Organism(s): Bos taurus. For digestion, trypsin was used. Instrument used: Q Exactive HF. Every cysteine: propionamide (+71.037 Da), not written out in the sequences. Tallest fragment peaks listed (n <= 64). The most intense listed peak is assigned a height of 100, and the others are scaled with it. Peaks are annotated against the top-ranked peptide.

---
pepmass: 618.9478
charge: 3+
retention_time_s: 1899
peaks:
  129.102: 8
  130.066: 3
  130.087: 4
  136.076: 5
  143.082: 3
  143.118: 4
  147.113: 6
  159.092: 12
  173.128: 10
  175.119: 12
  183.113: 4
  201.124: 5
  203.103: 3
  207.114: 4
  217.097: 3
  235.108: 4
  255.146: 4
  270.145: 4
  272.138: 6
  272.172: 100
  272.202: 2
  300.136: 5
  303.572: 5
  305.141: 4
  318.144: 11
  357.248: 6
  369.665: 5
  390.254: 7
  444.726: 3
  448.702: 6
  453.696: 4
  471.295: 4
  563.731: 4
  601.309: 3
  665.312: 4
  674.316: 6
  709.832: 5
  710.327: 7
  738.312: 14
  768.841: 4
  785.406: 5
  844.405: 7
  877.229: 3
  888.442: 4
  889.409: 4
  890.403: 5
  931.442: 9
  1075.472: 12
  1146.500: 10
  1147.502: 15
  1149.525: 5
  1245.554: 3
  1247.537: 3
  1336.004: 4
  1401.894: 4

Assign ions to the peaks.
{"y1": 147.113, "y3": 357.248, "y4": 471.295, "y7": 844.405, "y8": 931.442, "b5^2": 305.141, "b6": 738.312, "b6^2": 369.665, "b9^2": 563.731, "y1-H2O": 129.102, "y1-NH3": 130.087, "y14-H2O^2": 890.403, "b7-H2O^2": 453.696, "a6": 710.327, "imm. W": 159.092}

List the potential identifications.
GRHEEEWSDEENPLK (confident)

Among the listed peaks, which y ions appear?
y1, y3, y4, y7 and y8.

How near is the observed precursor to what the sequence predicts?
The expected m/z is 618.9466, making the error +1.9 ppm.